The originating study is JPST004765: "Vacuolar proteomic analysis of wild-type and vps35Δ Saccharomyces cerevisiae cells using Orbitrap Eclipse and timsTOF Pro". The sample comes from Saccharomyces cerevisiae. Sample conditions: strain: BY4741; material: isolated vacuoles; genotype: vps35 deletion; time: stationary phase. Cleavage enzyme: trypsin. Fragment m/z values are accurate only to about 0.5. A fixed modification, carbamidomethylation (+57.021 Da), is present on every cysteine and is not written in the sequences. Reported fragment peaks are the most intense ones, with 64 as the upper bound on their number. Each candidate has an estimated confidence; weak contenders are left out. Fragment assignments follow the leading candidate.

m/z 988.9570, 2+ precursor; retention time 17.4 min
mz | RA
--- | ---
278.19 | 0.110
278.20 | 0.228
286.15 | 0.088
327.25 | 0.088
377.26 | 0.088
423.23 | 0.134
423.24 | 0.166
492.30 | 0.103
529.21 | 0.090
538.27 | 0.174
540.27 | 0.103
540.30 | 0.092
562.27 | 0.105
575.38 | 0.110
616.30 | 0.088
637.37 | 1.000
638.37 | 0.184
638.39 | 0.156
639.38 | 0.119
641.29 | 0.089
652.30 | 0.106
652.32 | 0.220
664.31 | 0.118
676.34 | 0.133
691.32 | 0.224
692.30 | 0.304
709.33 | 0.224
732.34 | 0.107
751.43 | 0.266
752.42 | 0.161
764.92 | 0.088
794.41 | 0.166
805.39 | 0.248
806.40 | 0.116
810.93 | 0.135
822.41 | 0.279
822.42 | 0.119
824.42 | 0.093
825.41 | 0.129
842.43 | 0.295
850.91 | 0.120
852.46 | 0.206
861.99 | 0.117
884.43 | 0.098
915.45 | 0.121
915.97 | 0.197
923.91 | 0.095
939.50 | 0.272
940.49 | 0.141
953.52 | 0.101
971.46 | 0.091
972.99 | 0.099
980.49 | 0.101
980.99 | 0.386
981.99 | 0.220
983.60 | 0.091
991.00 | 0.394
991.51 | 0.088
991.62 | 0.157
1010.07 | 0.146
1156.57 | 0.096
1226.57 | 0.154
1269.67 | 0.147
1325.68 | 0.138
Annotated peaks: 278.20 y(2) +MK, 377.26 y(3) +V, 540.27 y(4) +Y, 637.37 y(5) +P, 751.43 y(6) +N, 852.46 y(7) +T, 939.50 y(8) +S, 1325.68 y(12), 915.45 y(16)++, 423.24 b(3) +FFQ, 538.27 b(4) +D, 652.32 b(5) +N, 709.33 b(6) +G, 822.41 b(7) +L, 1226.57 b(11), 691.32 b(6)-H2O, 692.30 b(6)-NH3, 805.39 b(7)-NH3, 794.41 a(7), 638.37 y(5) 13C, 752.42 y(6) 13C, 806.40 b(7)-NH3 13C, 940.49 y(8) 13C
Putative peptide: FFQDNGLSESTNPYVMK [0.99]
Mods: none
Bond coverage: 13 of 16
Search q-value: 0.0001
Species: Saccharomyces cerevisiae
Precursor neutral mass: 1975.899 Da